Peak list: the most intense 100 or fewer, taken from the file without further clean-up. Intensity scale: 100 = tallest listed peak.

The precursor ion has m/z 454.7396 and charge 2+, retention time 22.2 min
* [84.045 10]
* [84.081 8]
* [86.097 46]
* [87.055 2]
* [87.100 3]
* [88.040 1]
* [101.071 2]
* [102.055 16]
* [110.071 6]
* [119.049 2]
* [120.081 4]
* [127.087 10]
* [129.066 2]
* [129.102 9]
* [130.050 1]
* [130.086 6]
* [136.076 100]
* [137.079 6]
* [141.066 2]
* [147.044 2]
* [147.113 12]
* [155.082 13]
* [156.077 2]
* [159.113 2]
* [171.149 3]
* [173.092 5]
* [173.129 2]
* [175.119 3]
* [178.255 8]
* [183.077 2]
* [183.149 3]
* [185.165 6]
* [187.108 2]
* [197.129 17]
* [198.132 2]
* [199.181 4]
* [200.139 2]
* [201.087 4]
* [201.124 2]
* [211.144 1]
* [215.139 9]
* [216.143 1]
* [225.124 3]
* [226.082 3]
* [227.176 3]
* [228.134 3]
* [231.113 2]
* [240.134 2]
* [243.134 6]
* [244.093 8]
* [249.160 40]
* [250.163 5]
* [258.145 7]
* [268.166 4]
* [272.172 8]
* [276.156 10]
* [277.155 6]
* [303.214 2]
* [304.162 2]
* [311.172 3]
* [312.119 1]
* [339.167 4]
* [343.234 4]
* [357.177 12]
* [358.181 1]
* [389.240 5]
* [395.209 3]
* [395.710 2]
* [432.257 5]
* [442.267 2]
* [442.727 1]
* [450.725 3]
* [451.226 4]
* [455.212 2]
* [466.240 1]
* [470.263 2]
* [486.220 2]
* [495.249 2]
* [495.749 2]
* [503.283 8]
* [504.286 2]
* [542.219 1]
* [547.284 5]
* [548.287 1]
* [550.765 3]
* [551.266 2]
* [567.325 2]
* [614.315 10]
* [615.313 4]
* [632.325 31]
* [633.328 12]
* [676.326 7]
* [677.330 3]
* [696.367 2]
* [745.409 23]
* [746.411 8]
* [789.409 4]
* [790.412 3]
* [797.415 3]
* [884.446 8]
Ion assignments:
147.11  y1
276.16  y2
389.24  y3
503.28  y4
632.33  y5
745.41  y6
277.16  b2
129.10  y1-H2O
130.09  y1-NH3
258.15  y2-H2O
614.32  y5-H2O
249.16  a2
200.14  NI-CO internal
215.14  LE-CO internal
225.12  LE-H2O internal
226.08  EN-H2O internal
228.13  NI internal
243.13  LE internal
244.09  EN internal
339.17  LEN-H2O internal
357.18  LEN internal
470.26  LENI internal
486.22  ENIE internal
84.05  imm E-H2O
84.08  imm K-NH3
86.10  imm L/I
87.06  imm N
102.06  imm E
136.08  imm Y
87.10  imm L/I+i
137.08  imm Y+i
216.14  LE-CO internal+i
250.16  a2+i
358.18  LEN internal+i
504.29  y4+i
615.31  y5-H2O+i
633.33  y5+i
746.41  y6+i
Hits: {"YLENIEK": "98%"}
Mods: none
Theoretical neutral mass: 907.4651 Da
Explained intensity: 67%
Cleavages seen: 6 of 6
Neutral mass: 907.465 Da
Stretches of unproven order: none

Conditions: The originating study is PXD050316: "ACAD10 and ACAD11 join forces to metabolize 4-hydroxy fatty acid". Species: Homo sapiens. The study examines how ACAD10 and ACAD11 metabolize 4-hydroxy fatty acids and how ACAD10 is internally cleaved during maturation. This dataset contains proteomic analysis of HA-tagged ACAD10 pulled down from HepG2 cells, used to map the internal cleavage site of ACAD10 by searching with trypsin or GluC (semi-specific) digestion settings. Sample conditions: material: cell lysate affinity pull-down; extract: anti-HA pull-down. Cleaved with trypsin. The peptide ions were fragmented by HCD; the mass spectrometer was Orbitrap Fusion Lumos.